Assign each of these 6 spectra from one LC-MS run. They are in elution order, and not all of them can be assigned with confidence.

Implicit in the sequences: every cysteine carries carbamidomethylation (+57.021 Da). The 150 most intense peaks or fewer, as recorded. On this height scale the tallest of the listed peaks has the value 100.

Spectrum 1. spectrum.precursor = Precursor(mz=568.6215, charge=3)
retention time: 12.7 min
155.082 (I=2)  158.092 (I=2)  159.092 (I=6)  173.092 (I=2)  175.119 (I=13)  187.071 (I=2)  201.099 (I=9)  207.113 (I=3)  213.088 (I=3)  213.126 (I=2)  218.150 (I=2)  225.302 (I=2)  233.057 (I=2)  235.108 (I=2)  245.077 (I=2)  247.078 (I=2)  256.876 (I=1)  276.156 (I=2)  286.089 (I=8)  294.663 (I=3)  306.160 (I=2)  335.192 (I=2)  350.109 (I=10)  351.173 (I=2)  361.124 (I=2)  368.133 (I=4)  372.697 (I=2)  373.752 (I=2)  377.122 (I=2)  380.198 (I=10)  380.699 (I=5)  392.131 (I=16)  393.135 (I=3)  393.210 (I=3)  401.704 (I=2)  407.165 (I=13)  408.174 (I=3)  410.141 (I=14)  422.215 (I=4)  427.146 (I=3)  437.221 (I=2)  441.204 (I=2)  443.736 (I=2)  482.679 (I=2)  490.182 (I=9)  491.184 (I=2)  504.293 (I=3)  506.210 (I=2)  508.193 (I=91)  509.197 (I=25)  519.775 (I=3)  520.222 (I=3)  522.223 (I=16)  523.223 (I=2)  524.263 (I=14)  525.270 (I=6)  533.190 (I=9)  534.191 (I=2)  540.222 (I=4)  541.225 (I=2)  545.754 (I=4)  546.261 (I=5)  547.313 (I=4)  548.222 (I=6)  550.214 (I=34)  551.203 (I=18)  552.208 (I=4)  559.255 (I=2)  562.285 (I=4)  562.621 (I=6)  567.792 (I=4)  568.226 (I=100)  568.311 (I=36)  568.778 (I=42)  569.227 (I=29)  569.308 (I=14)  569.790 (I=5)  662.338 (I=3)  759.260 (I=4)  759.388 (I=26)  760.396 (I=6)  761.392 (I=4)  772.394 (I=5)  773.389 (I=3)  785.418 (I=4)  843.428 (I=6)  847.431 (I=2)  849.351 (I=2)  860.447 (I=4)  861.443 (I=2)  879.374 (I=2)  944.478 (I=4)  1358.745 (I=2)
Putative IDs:
  KKEADEAATPDVETAK via the M+1 peak 90%
Molecular formula: C71H119N19O29 | Precursor neutral mass: 1702.843 Da (M+1 peak) | Order not fixed by the main ion series: K1-E6, V12-T14, A15-K16
Fragment assignments:
218.150 y2+
547.313 y5+
662.338 y6+
759.388 y7+
380.198 y7++
860.447 y8+
351.173 b6++
772.394 b7+
843.428 b8+
422.215 b8++
944.478 b9+
562.285 prec-H2O+++
562.621 prec-NH3+++
380.699 y7++ 13C
760.396 y7+ 13C
761.392 y7+ 13C2
861.443 y8+ 13C

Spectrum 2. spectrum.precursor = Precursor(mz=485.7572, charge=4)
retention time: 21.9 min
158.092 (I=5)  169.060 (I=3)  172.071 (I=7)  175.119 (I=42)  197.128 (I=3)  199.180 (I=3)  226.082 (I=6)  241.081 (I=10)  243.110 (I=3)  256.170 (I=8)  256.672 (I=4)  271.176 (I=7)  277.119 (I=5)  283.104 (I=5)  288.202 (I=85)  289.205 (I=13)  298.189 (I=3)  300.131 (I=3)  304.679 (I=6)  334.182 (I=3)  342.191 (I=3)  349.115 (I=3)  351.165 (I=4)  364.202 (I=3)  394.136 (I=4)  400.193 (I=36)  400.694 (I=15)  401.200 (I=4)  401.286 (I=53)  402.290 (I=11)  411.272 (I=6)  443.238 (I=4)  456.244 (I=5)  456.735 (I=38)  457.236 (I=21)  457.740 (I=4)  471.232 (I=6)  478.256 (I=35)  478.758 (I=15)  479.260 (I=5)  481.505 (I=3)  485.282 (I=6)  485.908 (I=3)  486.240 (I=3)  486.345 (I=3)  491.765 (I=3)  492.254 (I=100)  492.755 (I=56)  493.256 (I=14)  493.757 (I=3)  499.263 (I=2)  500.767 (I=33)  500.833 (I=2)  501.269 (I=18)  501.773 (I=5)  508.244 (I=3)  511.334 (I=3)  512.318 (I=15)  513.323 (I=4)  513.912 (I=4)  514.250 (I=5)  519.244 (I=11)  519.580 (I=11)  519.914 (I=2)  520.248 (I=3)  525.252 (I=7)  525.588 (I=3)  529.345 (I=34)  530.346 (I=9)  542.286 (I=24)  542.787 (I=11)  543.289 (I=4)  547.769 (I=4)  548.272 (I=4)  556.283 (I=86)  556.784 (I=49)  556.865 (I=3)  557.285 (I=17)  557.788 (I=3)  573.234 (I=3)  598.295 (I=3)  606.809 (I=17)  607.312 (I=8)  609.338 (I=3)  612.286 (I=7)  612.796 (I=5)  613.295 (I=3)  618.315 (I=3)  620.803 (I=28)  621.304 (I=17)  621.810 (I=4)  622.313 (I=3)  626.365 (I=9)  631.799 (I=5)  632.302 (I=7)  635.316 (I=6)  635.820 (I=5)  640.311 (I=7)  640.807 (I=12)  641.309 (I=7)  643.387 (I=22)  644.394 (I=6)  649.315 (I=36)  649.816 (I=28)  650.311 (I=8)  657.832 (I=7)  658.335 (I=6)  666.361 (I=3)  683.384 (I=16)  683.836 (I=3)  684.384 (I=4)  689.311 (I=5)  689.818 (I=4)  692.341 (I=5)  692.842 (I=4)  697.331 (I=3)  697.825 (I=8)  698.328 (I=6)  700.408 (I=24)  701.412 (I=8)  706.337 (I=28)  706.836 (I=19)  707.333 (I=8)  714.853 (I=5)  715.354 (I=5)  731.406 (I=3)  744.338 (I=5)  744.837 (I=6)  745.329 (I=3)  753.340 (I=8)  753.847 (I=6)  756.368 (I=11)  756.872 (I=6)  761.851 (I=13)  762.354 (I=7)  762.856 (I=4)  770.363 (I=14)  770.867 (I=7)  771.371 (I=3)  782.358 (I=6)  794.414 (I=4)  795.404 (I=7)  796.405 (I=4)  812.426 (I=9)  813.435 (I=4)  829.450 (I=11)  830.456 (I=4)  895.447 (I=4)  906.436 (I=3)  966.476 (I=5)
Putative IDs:
  EAKAFALM(ox)SEEGIAKGIR via the M+3 peak 45%
  other 55%
Precursor neutral mass: 1939.000 Da (M+3 peak)
Fragment assignments:
175.119 y1+
288.202 y2+
618.315 b6+
731.406 b7+
547.769 b10++
612.286 b11++
640.807 b12++
697.331 b13++
158.092 y1-NH3+
271.176 y2-NH3+
478.256 y9-NH3++
631.799 b12-H2O++
289.205 y2+ 13C
478.758 y9-NH3++ 13C
479.260 y9-NH3++ 13C2
548.272 b10++ 13C
632.302 b12-H2O++ 13C
641.309 b12++ 13C

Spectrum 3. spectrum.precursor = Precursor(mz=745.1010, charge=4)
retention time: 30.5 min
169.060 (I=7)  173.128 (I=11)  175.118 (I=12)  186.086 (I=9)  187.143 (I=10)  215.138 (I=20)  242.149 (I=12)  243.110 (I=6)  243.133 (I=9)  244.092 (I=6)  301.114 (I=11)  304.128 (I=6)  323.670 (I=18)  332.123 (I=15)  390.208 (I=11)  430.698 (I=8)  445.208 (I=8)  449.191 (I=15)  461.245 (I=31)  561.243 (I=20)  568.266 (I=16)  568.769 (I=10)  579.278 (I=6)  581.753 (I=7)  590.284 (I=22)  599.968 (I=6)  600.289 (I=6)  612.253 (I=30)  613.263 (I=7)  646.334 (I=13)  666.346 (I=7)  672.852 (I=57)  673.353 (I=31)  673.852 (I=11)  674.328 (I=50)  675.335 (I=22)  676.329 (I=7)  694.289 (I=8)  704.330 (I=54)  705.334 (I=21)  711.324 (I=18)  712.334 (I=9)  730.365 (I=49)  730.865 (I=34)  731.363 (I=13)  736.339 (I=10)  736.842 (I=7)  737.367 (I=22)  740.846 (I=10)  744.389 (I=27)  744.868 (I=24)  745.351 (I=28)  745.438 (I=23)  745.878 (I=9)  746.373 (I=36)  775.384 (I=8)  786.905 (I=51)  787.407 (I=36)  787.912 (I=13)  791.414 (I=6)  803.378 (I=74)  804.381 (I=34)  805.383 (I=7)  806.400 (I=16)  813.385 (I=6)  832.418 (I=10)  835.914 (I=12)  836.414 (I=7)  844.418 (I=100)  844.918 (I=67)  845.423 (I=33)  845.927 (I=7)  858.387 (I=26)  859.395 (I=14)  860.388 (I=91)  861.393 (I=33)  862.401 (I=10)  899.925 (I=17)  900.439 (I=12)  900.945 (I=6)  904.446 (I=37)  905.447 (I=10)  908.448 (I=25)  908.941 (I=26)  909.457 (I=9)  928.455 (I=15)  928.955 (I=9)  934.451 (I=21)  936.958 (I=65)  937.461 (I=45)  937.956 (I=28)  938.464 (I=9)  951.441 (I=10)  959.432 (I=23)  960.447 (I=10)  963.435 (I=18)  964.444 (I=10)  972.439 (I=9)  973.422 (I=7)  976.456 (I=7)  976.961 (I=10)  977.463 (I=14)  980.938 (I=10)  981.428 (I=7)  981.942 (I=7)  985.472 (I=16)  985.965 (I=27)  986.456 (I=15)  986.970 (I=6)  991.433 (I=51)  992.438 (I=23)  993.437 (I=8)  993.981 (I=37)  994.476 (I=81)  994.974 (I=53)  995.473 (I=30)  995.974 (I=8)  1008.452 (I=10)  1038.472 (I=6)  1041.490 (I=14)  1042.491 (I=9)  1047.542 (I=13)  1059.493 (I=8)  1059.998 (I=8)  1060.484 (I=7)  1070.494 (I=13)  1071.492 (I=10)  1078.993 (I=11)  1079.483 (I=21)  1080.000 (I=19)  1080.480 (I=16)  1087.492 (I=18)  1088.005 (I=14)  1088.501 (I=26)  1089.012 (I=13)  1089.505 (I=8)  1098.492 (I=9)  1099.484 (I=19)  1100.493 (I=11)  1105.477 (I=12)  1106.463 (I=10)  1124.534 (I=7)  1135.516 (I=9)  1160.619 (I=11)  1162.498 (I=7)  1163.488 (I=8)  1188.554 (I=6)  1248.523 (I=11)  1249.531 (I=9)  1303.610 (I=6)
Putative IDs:
  SMRDAIEGMNGQDLDGRNITVNEAQSR 70%
  AM(ox)RDAIEGMNGQDLDGRNITVNEAQSR 20%
More than one peptide fits the precursor and some of the fragments.
Precursor neutral mass: 2976.375 Da
Fragment assignments for the first candidate:
175.118 y1+
390.208 y3+
461.245 y4+
590.284 y5+
704.330 y6+
904.446 y8+
672.852 y12++
730.365 y13++
786.905 y14++
844.418 y15++
908.448 y16++
936.958 y17++
993.981 y18++
1059.493 y19++
561.243 b5+
674.328 b6+
860.388 b8+
430.698 b8++
991.433 b9+
1105.477 b10+
1162.498 b11+
581.753 b11++
980.938 b18++
835.914 y15-NH3++
985.472 y18-NH3++
973.422 b9-H2O+
694.289 b13-H2O++
1078.993 b20-H2O++
1079.483 b20-NH3++
646.334 a6+
963.435 a9+
740.846 prec-NH3++++
186.086 int GQ
187.143 int IT-CO
215.138 int IT
243.133 int IE
244.092 int QD
301.114 int GQD
673.353 y12++ 13C
673.852 y12++ 13C2
675.335 b6+ 13C
705.334 y6+ 13C
730.865 y13++ 13C
731.363 y13++ 13C2
787.407 y14++ 13C
787.912 y14++ 13C2
836.414 y15-NH3++ 13C
844.918 y15++ 13C
845.423 y15++ 13C2
845.927 y15++ 13C3
861.393 b8+ 13C
862.401 b8+ 13C2
905.447 y8+ 13C
937.461 y17++ 13C
937.956 y17++ 13C2
938.464 y17++ 13C3
964.444 a9+ 13C
992.438 b9+ 13C
993.437 b9+ 13C2
994.476 y18++ 13C
994.974 y18++ 13C2
995.473 y18++ 13C3
1059.998 y19++ 13C

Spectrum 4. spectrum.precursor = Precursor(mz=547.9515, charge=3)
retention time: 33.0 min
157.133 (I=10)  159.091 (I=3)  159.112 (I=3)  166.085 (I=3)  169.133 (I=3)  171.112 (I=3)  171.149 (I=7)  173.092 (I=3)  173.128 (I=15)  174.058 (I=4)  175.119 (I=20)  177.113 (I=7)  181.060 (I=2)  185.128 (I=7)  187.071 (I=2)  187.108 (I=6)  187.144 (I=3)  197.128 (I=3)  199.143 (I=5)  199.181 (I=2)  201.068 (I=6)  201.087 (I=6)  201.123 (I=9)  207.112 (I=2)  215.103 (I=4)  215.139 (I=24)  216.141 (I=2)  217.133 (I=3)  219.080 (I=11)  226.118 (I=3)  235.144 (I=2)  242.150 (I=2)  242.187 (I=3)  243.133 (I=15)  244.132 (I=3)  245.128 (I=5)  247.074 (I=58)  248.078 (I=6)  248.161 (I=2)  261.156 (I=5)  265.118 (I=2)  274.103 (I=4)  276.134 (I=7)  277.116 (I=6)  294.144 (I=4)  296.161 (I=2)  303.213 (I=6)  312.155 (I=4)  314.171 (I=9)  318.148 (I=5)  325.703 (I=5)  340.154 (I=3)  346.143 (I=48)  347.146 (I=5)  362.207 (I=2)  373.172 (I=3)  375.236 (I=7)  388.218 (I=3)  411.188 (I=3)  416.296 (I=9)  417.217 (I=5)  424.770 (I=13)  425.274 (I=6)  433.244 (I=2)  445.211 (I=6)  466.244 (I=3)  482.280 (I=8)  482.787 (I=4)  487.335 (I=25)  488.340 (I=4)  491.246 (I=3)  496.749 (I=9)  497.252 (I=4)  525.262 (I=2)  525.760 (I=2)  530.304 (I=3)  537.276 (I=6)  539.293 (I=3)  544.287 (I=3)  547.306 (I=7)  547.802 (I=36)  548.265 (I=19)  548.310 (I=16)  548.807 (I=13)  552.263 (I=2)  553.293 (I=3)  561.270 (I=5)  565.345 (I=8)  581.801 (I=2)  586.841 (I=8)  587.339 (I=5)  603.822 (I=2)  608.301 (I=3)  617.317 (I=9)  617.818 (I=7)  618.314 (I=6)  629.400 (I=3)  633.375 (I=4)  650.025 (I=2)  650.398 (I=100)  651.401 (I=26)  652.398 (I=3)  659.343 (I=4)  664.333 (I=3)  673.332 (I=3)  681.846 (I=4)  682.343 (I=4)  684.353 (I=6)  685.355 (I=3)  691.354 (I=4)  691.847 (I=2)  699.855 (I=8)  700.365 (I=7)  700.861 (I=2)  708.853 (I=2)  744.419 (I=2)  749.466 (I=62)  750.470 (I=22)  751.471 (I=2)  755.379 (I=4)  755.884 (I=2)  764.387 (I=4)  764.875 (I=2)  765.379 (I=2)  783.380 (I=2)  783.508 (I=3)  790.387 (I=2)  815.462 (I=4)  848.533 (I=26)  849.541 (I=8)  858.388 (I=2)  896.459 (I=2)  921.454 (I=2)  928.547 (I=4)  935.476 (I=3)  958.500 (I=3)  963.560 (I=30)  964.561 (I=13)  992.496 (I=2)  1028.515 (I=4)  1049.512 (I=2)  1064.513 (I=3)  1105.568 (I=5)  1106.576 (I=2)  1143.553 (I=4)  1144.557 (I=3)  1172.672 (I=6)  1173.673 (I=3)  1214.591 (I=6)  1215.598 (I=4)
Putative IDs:
  IEALADAAREHGLQF via the M+1 peak 90%
Molecular formula: C72H113N21O23 | Precursor neutral mass: 1640.833 Da (M+1 peak) | Order not fixed by the main ion series: R9-L13
Fragment assignments:
166.085 y1+
294.144 y2+
1028.515 y9+
1143.553 y10+
1214.591 y11+
664.333 y12++
699.855 y13++
764.387 y14++
243.133 b2+
314.171 b3+
684.353 b7+
755.379 b8+
276.134 y2-H2O+
277.116 y2-NH3+
691.354 y13-NH3++
296.161 b3-H2O+
215.139 a2+
216.141 a2+ 13C
685.355 b7+ 13C
1144.557 y10+ 13C
1215.598 y11+ 13C

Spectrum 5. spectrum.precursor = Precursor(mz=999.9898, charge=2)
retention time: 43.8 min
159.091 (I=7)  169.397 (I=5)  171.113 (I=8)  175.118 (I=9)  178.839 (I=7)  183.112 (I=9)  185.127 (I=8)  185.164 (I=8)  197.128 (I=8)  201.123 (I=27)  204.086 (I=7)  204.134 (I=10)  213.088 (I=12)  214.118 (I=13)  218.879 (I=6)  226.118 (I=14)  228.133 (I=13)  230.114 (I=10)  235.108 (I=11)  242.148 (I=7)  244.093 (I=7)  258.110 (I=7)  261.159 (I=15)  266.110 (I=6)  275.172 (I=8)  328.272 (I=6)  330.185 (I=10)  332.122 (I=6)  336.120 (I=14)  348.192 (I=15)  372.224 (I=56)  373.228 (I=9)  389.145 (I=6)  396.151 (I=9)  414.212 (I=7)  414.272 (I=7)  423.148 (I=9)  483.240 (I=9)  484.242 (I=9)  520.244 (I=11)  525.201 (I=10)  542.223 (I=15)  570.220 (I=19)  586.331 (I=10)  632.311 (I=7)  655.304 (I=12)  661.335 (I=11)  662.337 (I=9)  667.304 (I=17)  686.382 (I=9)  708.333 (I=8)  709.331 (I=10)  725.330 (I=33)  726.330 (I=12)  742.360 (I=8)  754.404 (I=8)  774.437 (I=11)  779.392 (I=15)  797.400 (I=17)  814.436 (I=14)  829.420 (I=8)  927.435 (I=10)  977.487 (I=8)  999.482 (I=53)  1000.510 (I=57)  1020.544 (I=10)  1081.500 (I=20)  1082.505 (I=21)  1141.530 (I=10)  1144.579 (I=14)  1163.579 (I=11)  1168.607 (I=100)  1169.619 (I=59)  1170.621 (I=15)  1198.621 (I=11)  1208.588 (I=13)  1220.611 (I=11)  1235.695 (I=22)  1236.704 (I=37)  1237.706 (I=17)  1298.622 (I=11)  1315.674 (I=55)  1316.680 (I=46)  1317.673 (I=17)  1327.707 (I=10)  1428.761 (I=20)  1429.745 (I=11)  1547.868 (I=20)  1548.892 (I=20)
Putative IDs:
  YGDSFIFPAWQNSLPAGK via the M+1 peak 99%
Molecular formula: C95H132N22O26 | Precursor neutral mass: 1997.965 Da (M+1 peak) | Order not fixed by the main ion series: Y1-D3, A9-W10, N12-L14, G17-K18
Fragment assignments:
204.134 y2+
275.172 y3+
372.224 y4+
686.382 y7+
814.436 y8+
1168.607 y11+
1315.674 y12+
1428.761 y13+
336.120 b3+
423.148 b4+
570.220 b5+
927.435 b8+
542.223 a5+
226.118 int PAG
348.192 int SFI
159.091 immonium W
373.228 y4+ 13C
1169.619 y11+ 13C
1170.621 y11+ 13C2
1316.680 y12+ 13C
1317.673 y12+ 13C2

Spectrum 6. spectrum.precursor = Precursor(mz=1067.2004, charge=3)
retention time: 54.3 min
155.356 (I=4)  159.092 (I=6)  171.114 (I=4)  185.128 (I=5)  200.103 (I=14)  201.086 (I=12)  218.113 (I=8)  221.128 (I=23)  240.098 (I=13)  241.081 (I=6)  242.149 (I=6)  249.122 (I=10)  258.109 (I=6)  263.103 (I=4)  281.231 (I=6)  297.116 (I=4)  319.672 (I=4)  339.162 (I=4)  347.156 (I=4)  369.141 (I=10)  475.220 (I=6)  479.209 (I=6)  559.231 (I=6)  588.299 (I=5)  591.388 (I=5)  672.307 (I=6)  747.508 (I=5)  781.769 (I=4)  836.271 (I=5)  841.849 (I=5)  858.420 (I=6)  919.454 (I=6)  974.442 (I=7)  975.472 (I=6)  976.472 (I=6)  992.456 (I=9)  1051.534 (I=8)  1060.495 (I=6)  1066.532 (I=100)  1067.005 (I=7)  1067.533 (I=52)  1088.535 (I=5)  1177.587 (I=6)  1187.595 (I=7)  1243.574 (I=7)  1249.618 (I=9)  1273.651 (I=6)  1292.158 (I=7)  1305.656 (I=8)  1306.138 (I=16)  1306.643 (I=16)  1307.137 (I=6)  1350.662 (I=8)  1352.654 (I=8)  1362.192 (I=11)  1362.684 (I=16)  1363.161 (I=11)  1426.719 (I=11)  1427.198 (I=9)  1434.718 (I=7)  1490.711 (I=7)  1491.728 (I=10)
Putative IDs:
  TFTEEAEALLKEAIQEQM(ox)DRFILQEQA via the M+2 peak 85%
  other 15%
Molecular formula: C139H221N35O49S | Precursor neutral mass: 3198.579 Da (M+2 peak) | Order not fixed by the main ion series: T1-F2, T3-E4, E5-L9, L10-I22, Q26-A27
Fragment assignments:
218.113 y2+
347.156 y3+
475.220 y4+
588.299 y5+
249.122 b2+
479.209 b4+
992.456 b9+
1305.656 b22++
1362.192 b23++
1490.711 b25++
200.103 y2-H2O+
201.086 y2-NH3+
974.442 b9-H2O+
221.128 a2+
1066.532 prec+++
1362.684 b23++ 13C

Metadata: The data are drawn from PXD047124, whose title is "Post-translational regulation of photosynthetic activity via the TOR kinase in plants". Organism(s): Nicotiana benthamiana. Recorded for this sample: material: leaf. Digestion enzyme: trypsin. Recorded with HCD fragmentation (instrument: Q Exactive).